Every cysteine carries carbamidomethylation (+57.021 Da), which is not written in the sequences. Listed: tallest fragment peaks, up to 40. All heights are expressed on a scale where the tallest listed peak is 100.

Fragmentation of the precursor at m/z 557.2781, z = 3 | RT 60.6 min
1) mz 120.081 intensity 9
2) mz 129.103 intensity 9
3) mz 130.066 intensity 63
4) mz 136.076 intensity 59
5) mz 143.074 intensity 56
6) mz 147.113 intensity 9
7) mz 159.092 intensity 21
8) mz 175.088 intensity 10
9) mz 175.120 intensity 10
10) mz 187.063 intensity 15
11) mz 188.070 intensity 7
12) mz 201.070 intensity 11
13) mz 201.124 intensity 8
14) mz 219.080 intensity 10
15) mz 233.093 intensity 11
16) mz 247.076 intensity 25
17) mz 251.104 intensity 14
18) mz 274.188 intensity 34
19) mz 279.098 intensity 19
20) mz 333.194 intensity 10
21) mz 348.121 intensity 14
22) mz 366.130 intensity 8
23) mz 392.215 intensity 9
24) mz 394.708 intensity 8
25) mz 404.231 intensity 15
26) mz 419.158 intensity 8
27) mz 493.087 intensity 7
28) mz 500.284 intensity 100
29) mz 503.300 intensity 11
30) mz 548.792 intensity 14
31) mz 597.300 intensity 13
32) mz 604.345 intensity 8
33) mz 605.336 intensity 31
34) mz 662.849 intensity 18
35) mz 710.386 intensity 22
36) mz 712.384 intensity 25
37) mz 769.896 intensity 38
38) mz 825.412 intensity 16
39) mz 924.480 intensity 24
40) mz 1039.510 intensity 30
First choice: MDVDIPRDLDPEVR [99%]
Elemental formula: C70H116N20O25S; Calculated monoisotopic mass: 1668.8141 Da; Precursor error: -1.0 ppm; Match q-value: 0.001; Measured neutral mass: 1668.812 Da; Order not fixed by the main ion series: P6-D10, P11-E12
Peaks accounted for: 175.120 (y1) | 274.188 (y2) | 500.284 (y4) | 548.792 (y9^2) | 605.336 (y10^2) | 662.849 (y11^2) | 712.384 (y12^2) | 769.896 (y13^2) | 247.076 (b2) | 597.300 (y5-H2O) | 710.386 (y6-H2O) | 825.412 (y7-H2O) | 219.080 (a2)

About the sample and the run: Protease: trypsin. The fragmentation method was HCD, and the measurements were made on Q Exactive.